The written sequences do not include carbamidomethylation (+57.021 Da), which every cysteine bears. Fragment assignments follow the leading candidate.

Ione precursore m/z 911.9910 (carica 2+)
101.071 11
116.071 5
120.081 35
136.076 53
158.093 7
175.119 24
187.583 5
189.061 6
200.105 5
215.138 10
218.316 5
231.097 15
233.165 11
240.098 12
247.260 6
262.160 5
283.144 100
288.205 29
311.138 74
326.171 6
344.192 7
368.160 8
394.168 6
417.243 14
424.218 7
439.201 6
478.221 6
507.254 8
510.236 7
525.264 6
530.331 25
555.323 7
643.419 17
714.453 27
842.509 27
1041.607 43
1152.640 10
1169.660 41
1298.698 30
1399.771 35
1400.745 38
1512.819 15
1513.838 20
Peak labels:
- y1, 175.119
- y2, 288.205
- y3, 417.243
- y4, 530.331
- y5, 643.419
- y6, 714.453
- y7, 842.509
- y9, 1041.607
- y10, 1169.660
- y11, 1298.698
- y12, 1399.771
- y13, 1512.819
- b2, 311.138
- b3, 424.218
- b4, 525.264
- y1-17, 158.093
- y10-17, 1152.640
- b4-18, 507.254
- a2, 283.144
- internal QA, 200.105
- internal LT, 215.138
- internal TE, 231.097
- immonium Q, 101.071
- immonium F, 120.081
- immonium Y, 136.076
Suggested sequence: YFLTEQQAQAILELR (prob. 99%)
Modified residues: none | Calculated mass: 1821.9625 Da | Mass error: +2.7 ppm | Backbone bonds with an ion: 12 of 14 | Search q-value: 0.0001 | Source protein: DNA gyrase subunit A (gyrA, A0ABR9Z2P9) | Position in protein: 447-461 | Precursor neutral mass: 1821.967 Da

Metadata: The study covers Vibrio anguillarum and Elsinorevirus NO16. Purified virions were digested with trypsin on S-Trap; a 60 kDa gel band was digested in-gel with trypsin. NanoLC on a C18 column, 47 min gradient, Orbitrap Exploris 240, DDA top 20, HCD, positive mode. Experimental condition: material: SDS-PAGE gel band (60 kDa) of purified phage preparation; extract: in-gel trypsin digestion. Proteins were subjected to digestion with trypsin. Run on Orbitrap Exploris 240, fragmented with HCD.